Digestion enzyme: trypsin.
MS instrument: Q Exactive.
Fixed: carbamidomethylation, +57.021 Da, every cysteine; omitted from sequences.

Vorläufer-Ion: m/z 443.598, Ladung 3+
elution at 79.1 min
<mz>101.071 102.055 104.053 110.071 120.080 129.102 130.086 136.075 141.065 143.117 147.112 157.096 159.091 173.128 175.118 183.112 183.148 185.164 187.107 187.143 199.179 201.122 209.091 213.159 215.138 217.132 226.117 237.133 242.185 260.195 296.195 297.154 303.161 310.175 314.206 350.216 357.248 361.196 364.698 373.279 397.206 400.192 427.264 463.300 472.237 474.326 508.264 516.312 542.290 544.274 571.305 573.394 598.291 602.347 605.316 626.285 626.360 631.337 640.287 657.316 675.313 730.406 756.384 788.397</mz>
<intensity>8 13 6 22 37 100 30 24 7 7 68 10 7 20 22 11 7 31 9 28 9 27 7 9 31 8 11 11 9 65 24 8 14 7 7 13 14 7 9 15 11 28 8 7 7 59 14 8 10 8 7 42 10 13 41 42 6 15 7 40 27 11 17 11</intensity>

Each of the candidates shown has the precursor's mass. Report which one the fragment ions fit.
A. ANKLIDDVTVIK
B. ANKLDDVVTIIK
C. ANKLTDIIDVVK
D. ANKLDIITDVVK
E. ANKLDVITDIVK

ANKLDDVVTIIK, choice B.

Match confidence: 99%
Peaks accounted for: y1 147.112, y2 260.195, y3 373.279, y3 2+ 187.143, y4 474.326, y5 573.394, b4 427.264, b5 542.290, b6 657.316, b7 756.384, y1-H2O 129.102, y1-NH3 130.086, y2-H2O 242.185, b3-NH3 297.154, b6-NH3 640.287, internal-VTI-H2O 296.195, internal-VTI 314.206, internal-KLDD 472.237